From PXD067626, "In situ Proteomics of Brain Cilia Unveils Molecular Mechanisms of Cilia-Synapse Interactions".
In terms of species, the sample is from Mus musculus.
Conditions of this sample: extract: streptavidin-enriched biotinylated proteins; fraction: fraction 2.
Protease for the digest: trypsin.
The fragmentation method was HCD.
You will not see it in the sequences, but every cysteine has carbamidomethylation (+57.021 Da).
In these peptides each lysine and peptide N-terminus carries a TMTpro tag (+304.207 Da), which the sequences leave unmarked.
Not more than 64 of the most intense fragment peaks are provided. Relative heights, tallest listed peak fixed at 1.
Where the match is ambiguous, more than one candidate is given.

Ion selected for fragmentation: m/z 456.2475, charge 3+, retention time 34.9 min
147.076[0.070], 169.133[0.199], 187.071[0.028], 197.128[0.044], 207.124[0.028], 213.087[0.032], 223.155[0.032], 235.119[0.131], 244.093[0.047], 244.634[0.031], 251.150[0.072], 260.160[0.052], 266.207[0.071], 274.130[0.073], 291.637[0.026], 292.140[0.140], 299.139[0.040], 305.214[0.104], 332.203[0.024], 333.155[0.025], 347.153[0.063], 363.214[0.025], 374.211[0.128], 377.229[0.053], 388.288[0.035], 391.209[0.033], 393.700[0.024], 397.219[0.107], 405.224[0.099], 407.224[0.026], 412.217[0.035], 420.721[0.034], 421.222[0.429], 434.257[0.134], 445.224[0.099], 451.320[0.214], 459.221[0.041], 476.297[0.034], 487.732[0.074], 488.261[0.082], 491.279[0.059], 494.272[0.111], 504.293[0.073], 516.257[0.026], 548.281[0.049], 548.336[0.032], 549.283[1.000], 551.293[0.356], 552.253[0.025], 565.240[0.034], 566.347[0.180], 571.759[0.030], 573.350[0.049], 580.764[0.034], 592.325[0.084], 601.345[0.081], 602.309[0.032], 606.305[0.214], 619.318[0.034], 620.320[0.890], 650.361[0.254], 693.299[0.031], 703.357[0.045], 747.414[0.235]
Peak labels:
* 147.076 = y1 +Q
* 260.160 = y2 +L
* 397.219 = y3 +H
* 494.272 = y4 +P
* 551.293 = y5 +G
* 650.361 = y6 +V
* 747.414 = y7 +P
* 374.211 = y7++
* 434.257 = b1 +E
* 549.283 = b2 +D
* 620.320 = b3 +A
* 602.309 = b3-H2O
* 592.325 = a3
* 169.133 = internal PV-CO
* 187.071 = internal DA
* 197.128 = internal PV
* 207.124 = internal PH-CO
* 223.155 = internal HL-CO
* 235.119 = internal PH
* 251.150 = internal HL
* 292.140 = internal GPH
* 391.209 = internal VGPH
* 405.224 = internal GPHL
* 488.261 = internal PVGPH
* 601.345 = internal PVGPHL
* 305.214 = whole tag
Candidate peptides:
1) EDAPVGPHLQ (high)
Mods: only the fixed ones | Formula: C54[13C]7H96N14[15N]2O19 | Bond coverage: 9 of 9 | Species: Mus musculus | Precursor neutral mass: 1365.721 Da